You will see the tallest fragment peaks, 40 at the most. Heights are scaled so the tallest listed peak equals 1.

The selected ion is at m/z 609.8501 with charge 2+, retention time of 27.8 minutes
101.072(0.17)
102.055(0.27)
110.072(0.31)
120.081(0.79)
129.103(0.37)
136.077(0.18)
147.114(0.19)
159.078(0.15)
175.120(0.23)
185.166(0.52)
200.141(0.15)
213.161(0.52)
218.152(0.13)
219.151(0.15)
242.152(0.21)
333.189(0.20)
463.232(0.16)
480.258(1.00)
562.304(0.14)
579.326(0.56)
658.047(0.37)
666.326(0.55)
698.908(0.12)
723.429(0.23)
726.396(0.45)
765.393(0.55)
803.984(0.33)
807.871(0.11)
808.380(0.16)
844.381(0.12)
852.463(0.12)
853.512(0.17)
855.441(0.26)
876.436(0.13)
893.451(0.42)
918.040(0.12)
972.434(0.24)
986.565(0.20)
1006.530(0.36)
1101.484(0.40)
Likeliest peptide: VLLQVGEFSAR
Match confidence: confident
Modifications: none
Chemical formula: C55H91N15O16
Calculated mass: 1217.6768 Da
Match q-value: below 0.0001
From protein: Phosphatidylethanolamine N-methyltransferase (DEACI_2484, A0A8S0Y393)
Residues: 59-69
Peak assignments: {"101.072": "immonium Q", "102.055": "immonium E", "120.081": "immonium F", "159.078": "internal-SA", "175.120": "y_1", "185.166": "a_2", "213.161": "b_2", "242.152": "internal-LQ", "333.189": "y_3", "463.232": "y_4-NH3", "480.258": "y_4", "666.326": "y_6", "765.393": "y_7", "893.451": "y_8", "1006.530": "y_9"}

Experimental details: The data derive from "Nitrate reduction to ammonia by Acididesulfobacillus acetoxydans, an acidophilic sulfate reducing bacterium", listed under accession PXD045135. Taxonomy: Acididesulfobacillus acetoxydans. Sample details: strain: DSM 29876; material: cells; medium: anoxic basal medium with glycerol and yeast extract; time: mid-exponential phase; treatment: nitrate as electron acceptor (20 mM nitrate). Digestion protease: trypsin. MS2 spectra: HCD, acquired on Orbitrap Exploris 480.